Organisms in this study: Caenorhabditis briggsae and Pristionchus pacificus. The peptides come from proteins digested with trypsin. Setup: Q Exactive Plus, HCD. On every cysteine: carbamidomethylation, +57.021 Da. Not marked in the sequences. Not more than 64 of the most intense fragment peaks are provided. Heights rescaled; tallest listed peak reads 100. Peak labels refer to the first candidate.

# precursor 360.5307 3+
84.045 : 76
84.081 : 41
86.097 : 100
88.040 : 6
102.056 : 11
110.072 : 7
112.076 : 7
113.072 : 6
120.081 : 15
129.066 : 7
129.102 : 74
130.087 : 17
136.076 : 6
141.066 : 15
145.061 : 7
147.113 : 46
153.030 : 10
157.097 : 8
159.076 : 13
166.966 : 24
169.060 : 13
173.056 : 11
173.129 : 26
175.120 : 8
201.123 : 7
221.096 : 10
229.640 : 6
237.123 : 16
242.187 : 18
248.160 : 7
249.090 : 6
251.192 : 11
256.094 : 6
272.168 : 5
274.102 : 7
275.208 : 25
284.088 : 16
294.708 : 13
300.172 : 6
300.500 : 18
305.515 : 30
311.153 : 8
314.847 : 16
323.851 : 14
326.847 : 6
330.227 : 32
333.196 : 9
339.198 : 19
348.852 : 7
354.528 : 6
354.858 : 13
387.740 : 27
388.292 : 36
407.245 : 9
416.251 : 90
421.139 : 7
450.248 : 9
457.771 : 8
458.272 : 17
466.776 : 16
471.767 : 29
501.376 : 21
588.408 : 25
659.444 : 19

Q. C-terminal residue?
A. It is lysine (K).

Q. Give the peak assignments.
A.
- y1 +K, 147.113
- y2 +K, 275.208
- y3 +L, 388.292
- y4 +L, 501.376
- y4^2, 251.192
- y5 +S, 588.408
- y5^2, 294.708
- y6 +A, 659.444
- y6^2, 330.227
- y7^2 +D, 387.740
- y8^2 +G, 416.251
- y9^2 +T, 466.776
- b2 +M[+15.9949]T, 249.090
- b4 +GD, 421.139
- y1-H2O, 129.102
- y1-NH3, 130.087
- y8-H2O^2, 407.245
- y9-H2O^2, 457.771
- a2, 221.096
- p-CH4SO^3, 339.198
- p-H2O^3, 354.528
- p-NH3^3, 354.858
- int TG-H2O, 141.066
- int GD-CO, 145.061
- int TG, 159.076
- int GD, 173.056
- int SL-CO, 173.129
- int SL, 201.123
- int LK, 242.187
- int TGD-H2O, 256.094
- int TGD, 274.102
- Imm-K-NH3, 84.081
- Imm-L/I, 86.097
- Imm-D, 88.040

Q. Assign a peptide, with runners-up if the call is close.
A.
#1 M[+15.9949]TGDASLLKK (confidence 99%)

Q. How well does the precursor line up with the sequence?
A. From the calculated m/z, 360.5304, an error of +0.9 ppm follows.

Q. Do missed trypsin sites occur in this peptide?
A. Yes; the enzyme missed 1, after K9.